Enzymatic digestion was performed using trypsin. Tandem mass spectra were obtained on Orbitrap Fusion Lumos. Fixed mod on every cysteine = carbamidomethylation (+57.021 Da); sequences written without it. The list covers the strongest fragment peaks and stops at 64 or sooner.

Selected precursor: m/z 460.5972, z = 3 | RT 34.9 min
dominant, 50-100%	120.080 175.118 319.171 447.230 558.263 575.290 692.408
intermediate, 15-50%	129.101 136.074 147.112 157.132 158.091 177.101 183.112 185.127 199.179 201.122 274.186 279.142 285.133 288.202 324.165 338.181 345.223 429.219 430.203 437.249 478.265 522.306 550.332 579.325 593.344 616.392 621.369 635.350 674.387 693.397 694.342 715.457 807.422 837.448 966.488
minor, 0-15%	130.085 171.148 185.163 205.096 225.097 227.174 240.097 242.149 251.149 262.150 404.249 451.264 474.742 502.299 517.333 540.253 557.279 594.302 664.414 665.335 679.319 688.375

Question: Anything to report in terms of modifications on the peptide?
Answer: Nope.

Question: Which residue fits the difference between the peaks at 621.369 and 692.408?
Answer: A residue mass of 71.037, that of alanine (A), matches the observed gap of 71.039.

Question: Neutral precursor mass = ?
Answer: In daltons, 1378.770, from (m/z − 1.00728) × 3.

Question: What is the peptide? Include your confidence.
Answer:
#1 VSHLLAALQQGSR, 99%

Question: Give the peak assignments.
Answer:
  157.13 int. LA-28
  158.09 y1-17
  175.12 y1
  185.13 int. LA
  199.18 int. LL-28
  225.10 int. SH
  227.17 int. LL
  242.15 int. LQ
  251.15 int. HL
  262.15 y2
  279.14 y5-18^2
  319.17 y3
  324.17 b3
  338.18 int. SHL
  429.22 y4-18
  430.20 y4-17
  437.25 b4
  447.23 y4
  451.26 int. SHLL
  522.31 b10-18^2
  550.33 b5
  557.28 y5-18
  558.26 y5-17
  575.29 y5
  621.37 b6
  664.41 a7
  688.38 y6
  692.41 b7

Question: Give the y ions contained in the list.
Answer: y1, y2, y3, y4, y5 and y6.

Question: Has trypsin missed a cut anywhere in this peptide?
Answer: None.

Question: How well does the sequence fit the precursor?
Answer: That is an error of +1.2 ppm, since the calculated m/z is 460.5966.